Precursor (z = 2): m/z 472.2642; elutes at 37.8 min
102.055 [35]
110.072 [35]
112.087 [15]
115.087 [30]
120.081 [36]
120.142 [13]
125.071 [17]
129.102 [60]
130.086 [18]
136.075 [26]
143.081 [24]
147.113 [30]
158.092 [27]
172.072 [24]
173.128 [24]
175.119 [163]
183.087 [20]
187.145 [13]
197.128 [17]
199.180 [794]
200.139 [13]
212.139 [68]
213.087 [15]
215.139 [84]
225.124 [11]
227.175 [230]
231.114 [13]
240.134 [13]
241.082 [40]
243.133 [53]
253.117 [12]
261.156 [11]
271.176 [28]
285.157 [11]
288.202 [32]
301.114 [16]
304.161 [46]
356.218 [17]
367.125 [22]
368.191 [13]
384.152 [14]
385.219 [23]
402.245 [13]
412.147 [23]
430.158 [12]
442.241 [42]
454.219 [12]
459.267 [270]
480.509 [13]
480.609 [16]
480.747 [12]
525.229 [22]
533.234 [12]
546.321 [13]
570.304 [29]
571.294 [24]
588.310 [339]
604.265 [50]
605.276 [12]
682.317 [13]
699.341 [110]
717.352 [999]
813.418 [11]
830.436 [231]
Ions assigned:
175.119,y1 +R
288.202,y2 +L
402.245,y3 +N
459.267,y4 +G
588.310,y5 +E
717.352,y6 +E
830.436,y7 +L
227.175,b2 +LL
356.218,b3 +E
158.092,y1-NH3
271.176,y2-NH3
385.219,y3-NH3
442.241,y4-NH3
570.304,y5-H2O
699.341,y6-H2O
199.180,a2
172.072,internal GN
215.139,internal LE-CO
225.124,internal LE-H2O
243.133,internal LE
285.157,internal GNL
301.114,internal EGN
430.158,internal EEGN
102.055,immonium E
112.087,immonium R-NH3
Ranking:
  LLEEGNLR	99%
Modified residues: none
Monoisotopic mass: 942.5134 Da
Share of listed intensity explained: 80%
Backbone bonds with an ion: 7 of 7
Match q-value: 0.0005
Precursor neutral mass: 942.514 Da
Order not fixed by the main ion series: none

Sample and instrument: The sample under study is from Drosophila melanogaster. Digestion: trypsin. MS2 spectra: HCD, acquired on Q Exactive.